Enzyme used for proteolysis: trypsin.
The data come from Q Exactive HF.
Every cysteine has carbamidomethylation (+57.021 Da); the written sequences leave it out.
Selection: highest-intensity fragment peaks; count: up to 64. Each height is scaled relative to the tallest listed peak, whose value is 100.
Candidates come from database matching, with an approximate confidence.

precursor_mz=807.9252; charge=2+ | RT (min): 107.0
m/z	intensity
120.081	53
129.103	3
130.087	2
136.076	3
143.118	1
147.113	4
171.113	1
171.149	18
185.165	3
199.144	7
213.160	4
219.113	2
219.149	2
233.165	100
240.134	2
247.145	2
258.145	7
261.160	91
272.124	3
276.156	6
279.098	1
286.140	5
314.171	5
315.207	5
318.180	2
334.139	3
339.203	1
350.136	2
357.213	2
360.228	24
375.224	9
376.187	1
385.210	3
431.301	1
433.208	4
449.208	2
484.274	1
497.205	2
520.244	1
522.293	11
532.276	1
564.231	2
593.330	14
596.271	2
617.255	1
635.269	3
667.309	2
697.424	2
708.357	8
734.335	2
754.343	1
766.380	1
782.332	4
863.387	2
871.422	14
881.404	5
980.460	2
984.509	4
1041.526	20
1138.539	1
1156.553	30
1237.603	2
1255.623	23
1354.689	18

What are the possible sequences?
FIVVDGLYDAFVEK
P(correct): 0.99

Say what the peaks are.
147.11 [y1], 276.16 [y2], 375.22 [y3], 522.29 [y4], 593.33 [y5], 708.36 [y6], 871.42 [y7], 984.51 [y8], 1041.53 [y9], 1156.55 [y10], 1255.62 [y11], 1354.69 [y12], 261.16 [b2], 360.23 [b3], 129.10 [y1-H2O], 130.09 [y1-NH3], 258.15 [y2-H2O], 357.21 [y3-H2O], 1138.54 [y10-H2O], 1237.60 [y11-H2O], 233.17 [a2], 143.12 [int. GL-CO], 171.11 [int. GL], 171.15 [int. VV-CO], 185.17 [int. IV-CO], 199.14 [int. VV], 213.16 [int. IV], 219.11 [int. AF], 219.15 [int. FV-CO], 247.15 [int. FV], 272.12 [int. VDG], 279.10 [int. YD], 286.14 [int. DGL], 314.17 [int. VVD], 318.18 [int. AFV], 334.14 [int. DAF], 350.14 [int. YDA], 376.19 [int. FVE], 385.21 [int. VDGL], 433.21 [int. DAFV], 497.21 [int. YDAF], 120.08 [Imm-F], 136.08 [Imm-Y]

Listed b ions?
b2 and b3.

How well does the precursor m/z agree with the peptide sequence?
The mass error is +1.1 ppm, as the calculated m/z is 807.9243.